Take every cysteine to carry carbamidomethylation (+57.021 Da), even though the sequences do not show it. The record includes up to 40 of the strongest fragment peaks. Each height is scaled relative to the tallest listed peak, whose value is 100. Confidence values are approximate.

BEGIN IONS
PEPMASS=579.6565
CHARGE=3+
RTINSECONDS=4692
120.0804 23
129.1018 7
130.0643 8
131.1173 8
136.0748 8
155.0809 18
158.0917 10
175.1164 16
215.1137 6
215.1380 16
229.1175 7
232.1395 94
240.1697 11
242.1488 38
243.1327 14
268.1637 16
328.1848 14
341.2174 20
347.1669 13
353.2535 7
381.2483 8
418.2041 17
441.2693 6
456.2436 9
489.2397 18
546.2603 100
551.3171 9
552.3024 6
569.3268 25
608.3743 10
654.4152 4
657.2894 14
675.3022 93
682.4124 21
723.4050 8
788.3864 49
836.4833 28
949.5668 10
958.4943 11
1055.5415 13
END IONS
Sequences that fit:
1. IQVLDLPGIIEGAADGR | 99%
Mods: none
Monoisotopic mass: 1735.9468 Da
Mass error: +0.5 ppm
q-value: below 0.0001
Annotated peaks:
175.1164	y1
232.1395	y2
347.1669	y3
418.2041	y4
489.2397	y5
546.2603	y6
675.3022	y7
788.3864	y8
958.4943	y10
1055.5415	y11
242.1488	b2
341.2174	b3
569.3268	b5
682.4124	b6
836.4833	b8
949.5668	b9
158.0917	y1-NH3
215.1137	y2-NH3
657.2894	y7-H2O
551.3171	b5-H2O
552.3024	b5-NH3
654.4152	a6
155.0809	PG internal
215.1380	IE-CO internal
229.1175	LD internal
243.1327	IE internal
268.1637	LPG internal
328.1848	VLD internal
381.2483	LPGI internal
441.2693	VLDL internal
456.2436	QVLD internal

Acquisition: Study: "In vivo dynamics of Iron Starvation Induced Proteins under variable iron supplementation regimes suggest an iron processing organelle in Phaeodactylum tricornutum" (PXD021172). The sample comes from Phaeodactylum tricornutum. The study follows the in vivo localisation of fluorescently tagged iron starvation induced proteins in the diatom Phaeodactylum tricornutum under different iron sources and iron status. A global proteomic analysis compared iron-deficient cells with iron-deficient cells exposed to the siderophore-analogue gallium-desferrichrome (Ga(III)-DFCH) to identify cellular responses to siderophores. Sample details: material: cells. The enzyme used for digestion was trypsin. Instrument for these spectra: Q Exactive Plus.